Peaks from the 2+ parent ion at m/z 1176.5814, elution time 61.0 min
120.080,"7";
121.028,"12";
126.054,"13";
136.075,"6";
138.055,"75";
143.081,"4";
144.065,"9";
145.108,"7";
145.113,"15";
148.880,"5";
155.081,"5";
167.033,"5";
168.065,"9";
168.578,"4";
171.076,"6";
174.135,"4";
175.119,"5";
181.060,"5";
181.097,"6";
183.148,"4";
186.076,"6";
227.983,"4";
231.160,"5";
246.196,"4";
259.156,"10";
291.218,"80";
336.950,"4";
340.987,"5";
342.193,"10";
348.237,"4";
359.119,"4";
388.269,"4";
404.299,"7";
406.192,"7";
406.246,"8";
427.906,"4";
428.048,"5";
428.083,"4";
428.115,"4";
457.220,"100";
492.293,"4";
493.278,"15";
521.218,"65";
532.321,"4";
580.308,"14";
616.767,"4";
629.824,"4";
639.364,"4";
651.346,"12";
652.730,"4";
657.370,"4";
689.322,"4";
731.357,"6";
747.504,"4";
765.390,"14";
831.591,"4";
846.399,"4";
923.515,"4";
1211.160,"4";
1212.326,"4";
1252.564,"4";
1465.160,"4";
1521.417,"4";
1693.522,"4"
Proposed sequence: [+144.1021]-NM[+15.9949]DPLNDNVTSLLNASSDK[+144.1021] [near certain]
Modifications: an iTRAQ 4-plex tag on the N-terminus, oxidation on M2 and an iTRAQ 4-plex tag on K19 | Molecular formula: C91[13C]6H162N26[15N]2O37S | Mass error: -1.5 ppm | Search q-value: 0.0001 | From protein: Myosin-11 (MYH11, P35749) | Protein positions: 595-613 | Organism: Homo sapiens | Neutral mass: 2351.148 Da | Order not fixed by the main ion series: P4-L5, N6-L13
Ions assigned: 231.160: a1+, 259.156: b1+, 291.218: y1+, 342.193: b2-CH4SO+, 406.192: b2+, 406.246: y2+, 457.220: b3-CH4SO+, 493.278: y3+, 521.218: b3+, 580.308: y4+, 651.346: y5+, 731.357: b5+, 765.390: y6+

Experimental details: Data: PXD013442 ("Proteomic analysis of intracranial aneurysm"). Species: Homo sapiens. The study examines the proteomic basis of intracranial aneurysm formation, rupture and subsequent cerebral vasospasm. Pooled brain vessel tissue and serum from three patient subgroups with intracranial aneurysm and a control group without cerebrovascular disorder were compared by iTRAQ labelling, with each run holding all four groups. Recorded for this sample: material: brain vessel tissue; groups in itraq mix: control and three intracranial aneurysm subgroups (pooled). The enzyme used for digestion was trypsin. Spectra from LTQ Orbitrap, fragmentation method HCD.